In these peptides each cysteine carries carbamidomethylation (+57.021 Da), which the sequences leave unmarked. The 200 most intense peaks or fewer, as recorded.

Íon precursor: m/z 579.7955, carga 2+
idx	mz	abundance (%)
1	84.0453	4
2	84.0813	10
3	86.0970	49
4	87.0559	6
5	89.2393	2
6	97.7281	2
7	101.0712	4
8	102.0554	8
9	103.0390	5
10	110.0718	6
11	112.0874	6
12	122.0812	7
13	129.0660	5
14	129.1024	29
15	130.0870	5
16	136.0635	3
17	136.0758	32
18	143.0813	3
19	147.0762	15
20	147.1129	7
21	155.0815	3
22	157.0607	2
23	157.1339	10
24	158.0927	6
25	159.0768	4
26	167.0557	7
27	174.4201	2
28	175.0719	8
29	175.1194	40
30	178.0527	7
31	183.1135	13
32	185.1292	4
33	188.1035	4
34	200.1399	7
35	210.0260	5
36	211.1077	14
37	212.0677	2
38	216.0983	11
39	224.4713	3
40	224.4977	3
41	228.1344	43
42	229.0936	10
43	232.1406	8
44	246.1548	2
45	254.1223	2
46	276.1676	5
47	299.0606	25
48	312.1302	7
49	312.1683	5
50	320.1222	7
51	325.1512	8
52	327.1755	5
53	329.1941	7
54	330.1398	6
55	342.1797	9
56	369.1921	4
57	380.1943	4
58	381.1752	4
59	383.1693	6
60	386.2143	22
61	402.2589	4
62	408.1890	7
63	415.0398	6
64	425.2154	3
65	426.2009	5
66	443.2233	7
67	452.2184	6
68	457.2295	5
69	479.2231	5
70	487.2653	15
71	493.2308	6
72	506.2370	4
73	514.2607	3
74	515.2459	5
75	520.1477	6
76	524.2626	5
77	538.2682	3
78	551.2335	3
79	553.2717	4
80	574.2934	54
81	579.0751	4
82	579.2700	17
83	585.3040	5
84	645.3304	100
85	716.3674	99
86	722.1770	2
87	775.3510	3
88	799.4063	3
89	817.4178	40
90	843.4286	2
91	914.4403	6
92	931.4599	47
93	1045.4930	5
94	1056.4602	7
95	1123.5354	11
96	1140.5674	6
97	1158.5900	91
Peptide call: LNNTAASTGPGR
Confidence: very strong
Other contenders: none in contention
Mods: none
Calculated monoisotopic mass: 1157.5789 Da
Precursor error: -2.1 ppm
Explained intensity: 67%
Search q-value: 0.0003
From protein: Prefoldin subunit 6 (YKE2, P52553)
Fragment ions:
86.0970: imm. L/I
87.0559: imm. N
112.0874: imm. R-NH3
143.0813: int AA
155.0815: int GP
158.0927: y1-NH3
159.0768: int AS
175.1194: y1
188.1035: int NT-CO
200.1399: a2
211.1077: b2-NH3
216.0983: int NT
228.1344: b2
229.0936: int NN
232.1406: y2
312.1302: int NNT-H2O
312.1683: y3-NH3
325.1512: b3-NH3
329.1941: y3
330.1398: int NNT
342.1797: b3
369.1921: y4-NH3
386.2143: y4
425.2154: b4-H2O
426.2009: b4-NH3
443.2233: b4
457.2295: y10-H2O++
487.2653: y5
514.2607: b5
574.2934: y6
585.3040: b6
645.3304: y7
716.3674: y8
799.4063: y9-H2O
817.4178: y9
914.4403: y10-NH3
931.4599: y10
1045.4930: y11
1158.5900: p

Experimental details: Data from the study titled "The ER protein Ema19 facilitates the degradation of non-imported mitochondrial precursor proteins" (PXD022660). Organisms in this study: Chlamydomonas reinhardtii and Saccharomyces cerevisiae. Proteins were digested with trypsin. Mass spectrometer used: Q Exactive HF. Fragment peaks have been charge-reduced to 1+ wherever their charge could be determined.